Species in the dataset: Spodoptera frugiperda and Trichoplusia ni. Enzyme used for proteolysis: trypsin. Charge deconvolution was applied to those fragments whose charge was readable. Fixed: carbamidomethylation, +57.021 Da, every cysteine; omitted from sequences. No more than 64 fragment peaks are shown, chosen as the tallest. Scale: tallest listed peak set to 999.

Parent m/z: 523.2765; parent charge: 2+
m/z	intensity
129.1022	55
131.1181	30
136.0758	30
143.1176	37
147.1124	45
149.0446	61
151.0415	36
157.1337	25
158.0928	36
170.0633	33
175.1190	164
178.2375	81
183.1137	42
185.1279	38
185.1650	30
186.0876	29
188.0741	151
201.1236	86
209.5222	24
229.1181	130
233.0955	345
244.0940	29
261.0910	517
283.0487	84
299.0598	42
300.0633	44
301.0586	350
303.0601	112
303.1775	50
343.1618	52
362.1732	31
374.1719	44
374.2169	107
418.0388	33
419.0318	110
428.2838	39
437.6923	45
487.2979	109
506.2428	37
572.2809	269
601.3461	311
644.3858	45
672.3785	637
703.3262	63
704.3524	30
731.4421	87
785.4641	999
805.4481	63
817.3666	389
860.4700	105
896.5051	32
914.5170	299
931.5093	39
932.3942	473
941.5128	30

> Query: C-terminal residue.
It is arginine (R).

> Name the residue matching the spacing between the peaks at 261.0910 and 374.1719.
Observed 113.0809, residue mass 113.0841, matched to leucine or isoleucine (L/I).

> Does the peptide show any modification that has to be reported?
None.

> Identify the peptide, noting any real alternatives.
MELANLAQR (0.99)

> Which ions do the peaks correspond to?
y7: 785.46
y6: 672.38
b2: 261.09
a2: 233.10
y5: 601.35
y8: 914.52
y1: 175.12
y4: 487.30
y3: 374.22
y2: 303.18
b3: 374.17
LA internal: 185.13
y1-NH3: 158.09
y8-H2O: 896.51
AN internal: 186.09
LA-CO internal: 157.13

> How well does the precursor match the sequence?
The theoretical m/z is 523.2766, which gives an error of -0.2 ppm.

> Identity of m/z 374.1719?
That's b3 at m/z 374.1719, in other words the first 3 residues (MEL), charge 1+.

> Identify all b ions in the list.
b2 and b3.

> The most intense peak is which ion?
m/z 785.4641 is labelled y7, which refers to the last 7 residues (LANLAQR), charge 1+.